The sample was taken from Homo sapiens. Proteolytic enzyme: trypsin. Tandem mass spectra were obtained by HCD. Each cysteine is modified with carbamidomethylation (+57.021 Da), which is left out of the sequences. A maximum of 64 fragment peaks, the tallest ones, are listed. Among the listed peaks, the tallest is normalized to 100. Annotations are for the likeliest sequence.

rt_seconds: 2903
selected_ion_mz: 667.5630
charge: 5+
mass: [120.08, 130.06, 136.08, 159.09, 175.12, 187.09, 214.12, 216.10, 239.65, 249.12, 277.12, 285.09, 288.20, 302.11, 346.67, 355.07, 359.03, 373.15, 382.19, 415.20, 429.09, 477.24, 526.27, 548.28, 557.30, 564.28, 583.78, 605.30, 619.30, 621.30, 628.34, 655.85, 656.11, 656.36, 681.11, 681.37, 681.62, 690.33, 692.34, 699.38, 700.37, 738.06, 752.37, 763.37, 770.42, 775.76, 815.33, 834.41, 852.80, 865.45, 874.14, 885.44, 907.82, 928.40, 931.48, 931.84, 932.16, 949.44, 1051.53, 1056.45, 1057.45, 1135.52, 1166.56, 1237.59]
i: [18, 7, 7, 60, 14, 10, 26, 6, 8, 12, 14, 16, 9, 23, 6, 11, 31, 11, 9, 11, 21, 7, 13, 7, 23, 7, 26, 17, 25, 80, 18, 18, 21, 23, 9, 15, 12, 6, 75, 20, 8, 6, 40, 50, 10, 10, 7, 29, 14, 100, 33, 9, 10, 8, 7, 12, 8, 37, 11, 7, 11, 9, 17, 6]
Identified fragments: 175.12 -> y1; 239.65 -> y3^2; 874.14 -> y23^3; 907.82 -> y24^3; 214.12 -> b2; 120.08 -> imm. F
Candidates:
1) VNINTATPAQLMSVRGLSEKM(+15.99)ALSIVDFRR, probability 30%
2) VNINTATPAQLM(+15.99)SVRGLSEKMALSIVDFRR, probability 25%